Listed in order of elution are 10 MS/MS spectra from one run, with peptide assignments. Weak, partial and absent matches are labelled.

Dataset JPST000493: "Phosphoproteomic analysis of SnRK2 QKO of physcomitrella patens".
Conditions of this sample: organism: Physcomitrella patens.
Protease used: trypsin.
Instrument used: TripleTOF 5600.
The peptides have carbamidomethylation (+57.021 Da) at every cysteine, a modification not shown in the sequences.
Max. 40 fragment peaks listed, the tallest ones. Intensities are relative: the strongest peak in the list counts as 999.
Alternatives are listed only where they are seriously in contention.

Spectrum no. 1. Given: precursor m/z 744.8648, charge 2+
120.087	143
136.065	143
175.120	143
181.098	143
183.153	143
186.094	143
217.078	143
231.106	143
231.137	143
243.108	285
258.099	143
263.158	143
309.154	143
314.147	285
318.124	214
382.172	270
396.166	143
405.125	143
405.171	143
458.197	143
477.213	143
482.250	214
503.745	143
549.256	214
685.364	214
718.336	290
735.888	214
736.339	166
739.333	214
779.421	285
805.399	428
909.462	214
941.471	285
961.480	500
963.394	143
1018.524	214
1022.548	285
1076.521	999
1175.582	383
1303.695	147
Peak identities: 175.12 is y1, 243.11 is b3, 314.15 is b4, 318.12 is y2-NH3, 736.34 is precursor-NH3++, 805.40 is y8, 941.47 is b11, 961.48 is y10, 1076.52 is y11, 1175.58 is y12
Candidate: NAGAVDGVSGIGGVCR (90%)
Chemical formula: C59H101N21O22S | Bond coverage: 7 of 15 | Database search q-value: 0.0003 | Measured neutral mass: 1487.715 Da | Order not fixed by the main ion series: N1-G3, G7-V8, S9-I11, G12-C15

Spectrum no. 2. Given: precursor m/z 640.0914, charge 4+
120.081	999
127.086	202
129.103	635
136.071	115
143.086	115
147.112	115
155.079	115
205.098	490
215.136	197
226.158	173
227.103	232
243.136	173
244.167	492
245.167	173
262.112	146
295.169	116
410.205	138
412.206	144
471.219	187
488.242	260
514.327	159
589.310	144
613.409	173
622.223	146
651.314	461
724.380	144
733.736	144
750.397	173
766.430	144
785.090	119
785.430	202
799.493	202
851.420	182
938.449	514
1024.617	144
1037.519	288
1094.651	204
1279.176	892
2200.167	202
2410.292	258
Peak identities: 120.08 is imm(F), 129.10 is y1-H2O, 147.11 is y1, 205.10 is b2, 226.16 is y2-H2O, 244.17 is y2, 514.33 is y5, 613.41 is y6, 733.74 is y20+++, 785.09 is y22+++, 785.43 is y22+++ iso1, 799.49 is y8, 1024.62 is y10, 1279.18 is precursor++, 2410.29 is y23
Candidate: FGGPPEEVTVKPKS[Phospho]PQSVVAAKPK (80%); or FGGPPEEVT[Phospho]VKPKSPQSVVAAKPK (10%)
Measured neutral mass: 2556.336 Da

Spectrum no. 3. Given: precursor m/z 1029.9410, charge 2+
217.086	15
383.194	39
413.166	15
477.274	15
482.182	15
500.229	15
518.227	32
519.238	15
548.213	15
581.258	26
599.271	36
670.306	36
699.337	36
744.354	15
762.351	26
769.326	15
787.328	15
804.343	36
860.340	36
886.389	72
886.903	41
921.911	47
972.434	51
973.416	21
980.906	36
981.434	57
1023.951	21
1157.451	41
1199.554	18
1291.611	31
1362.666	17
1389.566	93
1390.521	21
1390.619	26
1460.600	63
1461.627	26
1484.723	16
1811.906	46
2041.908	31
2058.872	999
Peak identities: 217.09 is b2, 383.19 is internal APDV, 413.17 is internal EAPD, 477.27 is y5, 482.18 is b5-H2O, 581.26 is b6-H2O, 599.27 is b6, 670.31 is b7, 762.35 is y8-H3PO4, 860.34 is y8, 886.39 is y17++, 921.91 is y18++, 973.42 is y9, 1199.55 is b12, 1291.61 is y13-H3PO4, 1362.67 is y14-H3PO4, 1389.57 is y13, 1460.60 is y14, 2058.87 is precursor
Candidate: SEAPDVAGTEELSS[Phospho]ESGSVK (45%); or SEAPDVAGTEELS[Phospho]SESGSVK (30%); or SEAPDVAGTEELSSESGS[Phospho]VK (10%); or SEAPDVAGTEELSSES[Phospho]GSVK (5%)
Measured neutral mass: 2057.867 Da

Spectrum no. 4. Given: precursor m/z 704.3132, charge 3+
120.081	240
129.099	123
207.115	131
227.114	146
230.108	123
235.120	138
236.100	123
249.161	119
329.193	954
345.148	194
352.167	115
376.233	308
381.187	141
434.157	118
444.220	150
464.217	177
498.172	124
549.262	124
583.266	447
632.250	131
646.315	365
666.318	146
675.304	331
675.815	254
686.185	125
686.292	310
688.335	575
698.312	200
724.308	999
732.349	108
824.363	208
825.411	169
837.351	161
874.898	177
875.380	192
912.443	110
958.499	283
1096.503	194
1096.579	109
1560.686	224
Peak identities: 120.08 is imm(F), 207.12 is a2, 235.12 is internal HP, 329.19 is y3, 444.22 is y4, 464.22 is b4, 583.27 is y11-H3PO4++, 632.25 is y11++, 646.32 is b6-H2O, 675.30 is y13-H3PO4++, 688.34 is y6, 698.31 is precursor-H2O+++, 724.31 is y13++, 824.36 is y15++, 825.41 is y7, 874.90 is y16++, 912.44 is y8, 1096.50 is y10, 1560.69 is y14
Candidate: FSQTSLPSS[Phospho]PSSHPFDGPR (90%); or FSQTSLPS[Phospho]SPSSHPFDGPR (5%)
Chemical formula: C89H132N25O33P | Bond coverage: 11 of 18 | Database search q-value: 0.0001 | Measured neutral mass: 2109.918 Da | Order not fixed by the main ion series: F1-Q3, P7-S8, P10-S11, P14-F15, G17-R19

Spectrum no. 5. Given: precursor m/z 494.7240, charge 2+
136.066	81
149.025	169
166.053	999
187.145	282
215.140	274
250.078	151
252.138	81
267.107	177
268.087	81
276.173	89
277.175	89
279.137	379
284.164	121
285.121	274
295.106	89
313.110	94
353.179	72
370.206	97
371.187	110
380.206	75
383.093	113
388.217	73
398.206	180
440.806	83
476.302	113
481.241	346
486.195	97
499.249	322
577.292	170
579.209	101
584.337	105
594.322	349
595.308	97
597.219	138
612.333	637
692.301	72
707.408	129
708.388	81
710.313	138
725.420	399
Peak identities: 166.05 is y1, 187.15 is a2, 215.14 is b2, 279.14 is y2, 284.16 is b3-H3PO4, 371.19 is b4-H3PO4, 383.09 is internal S[Phospho]SQ, 499.25 is b5-H3PO4, 579.21 is b5-H2O, 597.22 is b5, 612.33 is b6-H3PO4, 692.30 is b6-H2O, 710.31 is b6, 725.42 is b7-H3PO4
Candidate: TLS[Phospho]SQLIM[Oxidation] (70%); or TLSS[Phospho]QLIM[Oxidation] (20%); or T[Phospho]LSSQLIM[Oxidation] (10%)
Measured neutral mass: 987.433 Da

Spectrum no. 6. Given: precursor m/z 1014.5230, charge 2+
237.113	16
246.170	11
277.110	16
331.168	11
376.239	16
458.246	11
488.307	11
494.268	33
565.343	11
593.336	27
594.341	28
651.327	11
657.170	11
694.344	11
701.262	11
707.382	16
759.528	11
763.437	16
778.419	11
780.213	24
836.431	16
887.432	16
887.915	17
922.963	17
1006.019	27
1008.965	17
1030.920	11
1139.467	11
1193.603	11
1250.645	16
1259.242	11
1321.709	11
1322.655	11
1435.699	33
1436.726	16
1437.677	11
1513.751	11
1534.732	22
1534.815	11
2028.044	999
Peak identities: 488.31 is y4, 494.27 is b5, 565.34 is a6, 593.34 is b6, 707.38 is b7, 763.44 is y6, 778.42 is b8, 836.43 is y15++, 1006.02 is precursor-NH3++, 1193.60 is y10, 1250.65 is y11, 1435.70 is y13, 2028.04 is precursor
Candidate: LAATHVNAGVTDDQFEIVK (90%)
Chemical formula: C89H142N24O30 | Bond coverage: 8 of 18 | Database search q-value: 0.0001 | Measured neutral mass: 2027.031 Da | Order not fixed by the main ion series: L1-T4, V10-D13, Q14-F15, E16-K19

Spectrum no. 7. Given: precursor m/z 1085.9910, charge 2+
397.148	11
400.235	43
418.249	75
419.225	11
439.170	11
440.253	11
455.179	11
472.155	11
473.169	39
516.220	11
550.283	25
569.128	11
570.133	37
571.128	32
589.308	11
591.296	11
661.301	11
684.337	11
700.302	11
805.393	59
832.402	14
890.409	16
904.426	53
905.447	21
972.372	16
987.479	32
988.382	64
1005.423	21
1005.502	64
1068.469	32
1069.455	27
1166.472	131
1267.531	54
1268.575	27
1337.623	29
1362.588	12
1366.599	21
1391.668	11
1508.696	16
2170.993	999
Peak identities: 805.39 is y7, 904.43 is b9, 972.37 is y8, 987.48 is b10-H2O, 1005.50 is b10, 1069.46 is y9, 1166.47 is y10, 1267.53 is y11, 1366.60 is b13, 1508.70 is y14, 2170.99 is precursor
Candidate: FLSDAEAAVTPPS[Phospho]PSYGPER (85%)
Chemical formula: C93H140N23O35P | Bond coverage: 6 of 19 | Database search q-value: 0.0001 | Measured neutral mass: 2169.967 Da | Order not fixed by the main ion series: F1-E6, A7-V9, P14-R20

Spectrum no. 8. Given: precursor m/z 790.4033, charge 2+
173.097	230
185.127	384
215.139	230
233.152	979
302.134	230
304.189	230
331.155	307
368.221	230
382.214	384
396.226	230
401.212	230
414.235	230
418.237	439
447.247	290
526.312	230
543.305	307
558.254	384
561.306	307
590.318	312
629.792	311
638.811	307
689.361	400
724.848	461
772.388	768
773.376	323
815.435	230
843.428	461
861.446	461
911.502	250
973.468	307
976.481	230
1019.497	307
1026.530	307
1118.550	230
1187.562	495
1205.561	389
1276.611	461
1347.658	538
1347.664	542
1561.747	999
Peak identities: 185.13 is b2, 215.14 is y2-H2O, 233.15 is y2, 302.13 is internal TAE, 304.19 is y3, 396.23 is b4-H2O, 414.24 is b4, 561.31 is b5, 590.32 is y6, 689.36 is b6, 772.39 is b7-H2O, 773.38 is b7-NH3, 843.43 is b8-H2O, 861.45 is b8, 973.47 is b9-NH3, 1019.50 is y10, 1118.55 is b10, 1187.56 is b11-H2O, 1205.56 is b11, 1276.61 is b12, 1347.66 is b13
Candidate: LATQFQTAEQSAATL (99%)
Chemical formula: C68H110N18O25 | Bond coverage: 10 of 14 | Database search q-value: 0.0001 | Measured neutral mass: 1578.792 Da | Order not fixed by the main ion series: L1-A2, T3-Q4, T7-A8, T14-L15

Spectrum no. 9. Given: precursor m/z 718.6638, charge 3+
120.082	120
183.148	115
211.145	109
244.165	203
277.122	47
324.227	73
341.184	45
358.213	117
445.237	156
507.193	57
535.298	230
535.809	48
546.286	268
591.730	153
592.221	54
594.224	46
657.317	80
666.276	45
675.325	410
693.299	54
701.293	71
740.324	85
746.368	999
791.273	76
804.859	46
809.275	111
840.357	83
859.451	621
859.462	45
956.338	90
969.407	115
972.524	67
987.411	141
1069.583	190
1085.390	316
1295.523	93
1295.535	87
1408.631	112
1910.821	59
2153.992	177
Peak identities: 120.08 is imm(F), 183.15 is internal PL-CO, 211.15 is internal PL, 244.17 is y2, 324.23 is internal PLL, 341.18 is y3-NH3, 358.21 is y3, 445.24 is y4, 535.30 is y10++, 546.29 is y5, 591.73 is b11++, 657.32 is y6-H2O, 675.33 is y6, 740.32 is b14++, 746.37 is y7, 791.27 is b8-H2O, 804.86 is b15++, 809.28 is b8, 859.45 is y8, 956.34 is b9, 972.52 is y9, 987.41 is b10-H3PO4, 1069.58 is y10, 1085.39 is b10, 1295.54 is b12, 1408.63 is b13, 1910.82 is b18
Candidate: SSS[Phospho]SHGSVFEPLLAETSNPK (25%); or SS[Phospho]SSHGSVFEPLLAETSNPK (25%); or SSSS[Phospho]HGSVFEPLLAETSNPK (20%); or S[Phospho]SSSHGSVFEPLLAETSNPK (20%)
Measured neutral mass: 2152.970 Da

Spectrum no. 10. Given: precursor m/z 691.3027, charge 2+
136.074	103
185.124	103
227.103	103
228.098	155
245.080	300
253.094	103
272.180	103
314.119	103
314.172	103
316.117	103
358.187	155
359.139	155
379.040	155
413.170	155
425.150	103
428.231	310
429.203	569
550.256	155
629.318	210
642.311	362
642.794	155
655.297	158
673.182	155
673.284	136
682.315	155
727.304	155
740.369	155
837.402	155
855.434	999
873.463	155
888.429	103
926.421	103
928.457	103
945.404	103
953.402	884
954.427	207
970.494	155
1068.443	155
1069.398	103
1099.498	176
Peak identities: 227.10 is internal PE, 245.08 is internal ED, 314.17 is b3, 316.12 is internal AED, 358.19 is y4-H3PO4, 413.17 is internal AEDP, 429.20 is b4, 550.26 is y11-H3PO4++, 642.31 is precursor-H3PO4++, 655.30 is b6, 727.30 is y7, 837.40 is b8-H2O, 855.43 is y9-H3PO4, 953.40 is y9, 1068.44 is y10, 1099.50 is y11-H3PO4
Candidate: LAEDPESLAGGS[Phospho]R (75%); or LAEDPES[Phospho]LAGGSR (10%)
Measured neutral mass: 1380.591 Da